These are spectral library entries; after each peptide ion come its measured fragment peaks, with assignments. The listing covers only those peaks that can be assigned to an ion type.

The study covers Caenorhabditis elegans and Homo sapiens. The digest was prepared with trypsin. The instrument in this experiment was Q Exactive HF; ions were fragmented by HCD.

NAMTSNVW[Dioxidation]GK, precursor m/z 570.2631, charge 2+
84.081 36 K-NH3 immonium
87.056 32 a1
104.053 31 M immonium
129.103 50 y1-H2O
130.087 27 y1-NH3
147.113 51 y1
158.093 100 a2
169.061 8 b2-NH3
186.088 57 b2
186.123 13 y2-H2O
204.135 46 y2
303.129 9 TSN internal
317.128 18 b3
402.198 10 TSNV internal
404.194 18 y3-H2O
422.202 11 y3
823.390 9 y7
Certainty: 0.90

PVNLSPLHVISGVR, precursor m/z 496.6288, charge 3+
110.072 100 H immonium
169.134 98 a2
175.119 49 y1
197.129 46 b2
311.171 15 b3
384.231 30 y7(2+)
418.242 15 y4
489.299 24 y9(2+)
531.326 41 y5
532.818 15 y10(2+)
630.393 38 y6
767.455 24 y7
977.588 30 y9
1064.615 13 y10
Certainty: 0.99

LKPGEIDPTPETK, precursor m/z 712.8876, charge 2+
102.055 2 E immonium
129.102 100 y1-H2O
130.087 6 y1-NH3
147.113 14 y1
225.159 2 b2-NH3
230.148 2 y2-H2O
242.187 10 b2
248.161 13 y2
284.124 17 PGE internal
397.208 7 PGEI internal
474.257 19 y4
512.235 20 PGEID internal
592.296 32 y11(2+)
654.345 6 y6-H2O
672.357 34 y6
787.384 8 y7
900.464 6 y8
1029.506 2 y9
1086.540 8 y10
1165.575 2 y11-H2O
1183.584 31 y11
Certainty: 0.99